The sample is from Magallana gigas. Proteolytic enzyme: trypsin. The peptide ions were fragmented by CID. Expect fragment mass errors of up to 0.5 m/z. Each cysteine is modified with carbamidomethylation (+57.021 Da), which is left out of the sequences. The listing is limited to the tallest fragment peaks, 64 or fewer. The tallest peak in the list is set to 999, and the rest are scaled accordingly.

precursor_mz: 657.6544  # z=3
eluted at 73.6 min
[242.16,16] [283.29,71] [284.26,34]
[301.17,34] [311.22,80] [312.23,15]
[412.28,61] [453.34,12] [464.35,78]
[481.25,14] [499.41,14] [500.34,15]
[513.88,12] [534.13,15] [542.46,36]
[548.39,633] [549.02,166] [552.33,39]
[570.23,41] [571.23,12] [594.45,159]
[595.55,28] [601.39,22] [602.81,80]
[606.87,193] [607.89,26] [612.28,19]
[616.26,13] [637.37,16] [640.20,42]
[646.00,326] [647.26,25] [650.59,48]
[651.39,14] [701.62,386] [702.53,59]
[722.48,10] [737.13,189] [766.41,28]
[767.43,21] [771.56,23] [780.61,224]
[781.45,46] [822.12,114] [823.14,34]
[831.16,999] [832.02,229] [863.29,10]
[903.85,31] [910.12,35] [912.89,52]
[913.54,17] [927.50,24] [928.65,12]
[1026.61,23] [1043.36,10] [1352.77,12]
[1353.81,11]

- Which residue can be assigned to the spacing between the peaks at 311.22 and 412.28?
  The match is threonine (T): gap 101.06, residue mass 101.05.

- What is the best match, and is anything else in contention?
  FYTSATIPYPNDPDNKK
Match probability: 99%
Competing matches: none found

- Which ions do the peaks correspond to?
  601.39 is y5 | 301.17 is y5 2+ | 927.50 is y8 +PND | 464.35 is y8 2+ | 594.45 is y10 2+ +PY | 701.62 is y12 2+ +TI | 737.13 is y13 2+ +A | 780.61 is y14 2+ +S | 831.16 is y15 2+ +T | 311.22 is b2 +FY | 412.28 is b3 +T | 570.23 is b5 +SA | 771.56 is y14-H2O 2+ | 822.12 is y15-H2O 2+ | 548.39 is y15-H2O 3+ | 602.81 is y16-H2O 3+ | 552.33 is b5-H2O | 766.41 is b7-H2O | 1026.61 is b9-H2O | 283.29 is a2 | 571.23 is b5 isotope | 928.65 is y8 isotope

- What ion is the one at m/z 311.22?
  You are looking at b2 at m/z 311.22, which corresponds to the first 2 residues (FY), charge 1+.